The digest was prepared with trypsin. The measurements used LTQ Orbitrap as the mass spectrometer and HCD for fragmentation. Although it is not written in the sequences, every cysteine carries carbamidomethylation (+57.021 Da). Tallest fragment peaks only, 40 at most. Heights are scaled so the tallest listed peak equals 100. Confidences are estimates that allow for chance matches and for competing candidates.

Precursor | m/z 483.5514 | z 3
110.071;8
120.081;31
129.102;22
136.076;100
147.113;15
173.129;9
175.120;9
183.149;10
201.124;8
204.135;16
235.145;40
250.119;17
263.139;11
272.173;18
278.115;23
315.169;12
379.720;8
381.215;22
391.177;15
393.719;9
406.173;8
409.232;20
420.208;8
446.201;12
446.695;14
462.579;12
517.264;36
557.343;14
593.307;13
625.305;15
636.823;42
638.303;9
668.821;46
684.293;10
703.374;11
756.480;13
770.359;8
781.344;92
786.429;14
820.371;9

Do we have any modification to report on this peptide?
No, nothing to report.

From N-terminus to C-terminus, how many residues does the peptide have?
Residues: 11.

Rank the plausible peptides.
VYNYQPCDHPR - very strong

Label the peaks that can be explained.
y1: 175.12
y2: 272.17
y3: 409.23
y5: 684.29
y6: 781.34
y6^2+: 391.18
b2: 263.14
y7-18^2+: 446.20
y7-17^2+: 446.70
a2: 235.15
YN-28 internal: 250.12
YN internal: 278.12
NYQ internal: 406.17
imm H: 110.07
imm Y: 136.08